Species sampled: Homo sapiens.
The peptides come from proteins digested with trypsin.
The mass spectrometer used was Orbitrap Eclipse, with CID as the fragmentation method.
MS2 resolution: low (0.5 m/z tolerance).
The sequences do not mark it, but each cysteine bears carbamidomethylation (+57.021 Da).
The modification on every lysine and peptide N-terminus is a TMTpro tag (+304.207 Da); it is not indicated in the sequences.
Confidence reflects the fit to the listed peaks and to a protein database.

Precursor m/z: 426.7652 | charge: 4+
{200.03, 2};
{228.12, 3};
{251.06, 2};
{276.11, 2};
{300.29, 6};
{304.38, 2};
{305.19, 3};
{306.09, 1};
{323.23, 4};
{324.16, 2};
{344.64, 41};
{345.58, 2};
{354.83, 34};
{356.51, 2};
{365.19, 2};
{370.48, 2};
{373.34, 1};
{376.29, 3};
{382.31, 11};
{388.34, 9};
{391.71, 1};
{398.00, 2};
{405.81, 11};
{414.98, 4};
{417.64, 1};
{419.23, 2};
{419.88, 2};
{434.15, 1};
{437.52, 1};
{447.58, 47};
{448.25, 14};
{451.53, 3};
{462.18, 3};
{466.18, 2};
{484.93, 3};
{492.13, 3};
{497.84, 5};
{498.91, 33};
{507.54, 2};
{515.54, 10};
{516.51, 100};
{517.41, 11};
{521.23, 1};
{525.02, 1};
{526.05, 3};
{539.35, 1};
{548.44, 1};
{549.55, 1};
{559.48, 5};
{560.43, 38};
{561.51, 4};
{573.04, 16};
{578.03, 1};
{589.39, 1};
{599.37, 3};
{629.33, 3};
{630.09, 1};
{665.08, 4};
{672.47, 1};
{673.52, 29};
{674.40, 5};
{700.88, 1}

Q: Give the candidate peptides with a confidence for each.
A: AALLHGETRK
Assignment confidence: 99%

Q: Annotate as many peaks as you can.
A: 451.53: y1 | 354.83: y3++ | 448.25: y5++ | 516.51: y6++ | 344.64: y6+++ | 573.04: y7++ | 382.31: y7+++ | 665.08: y9++ | 376.29: b1 | 560.43: b3 | 673.52: b4 | 405.81: b5++ | 498.91: b7++ | 561.51: b3 iso1 | 674.40: b4 iso1

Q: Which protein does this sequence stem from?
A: Ribonuclease P protein subunit p30 (RPP30, P78346), residues 227 to 236.

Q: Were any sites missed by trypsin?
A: 1, after R9.

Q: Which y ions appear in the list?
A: y1, y3, y5, y6, y7 and y9.

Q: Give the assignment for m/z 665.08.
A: The signal at m/z 665.08 corresponds to y9++, namely the last 9 residues (ALLHGETRK), charge 2+.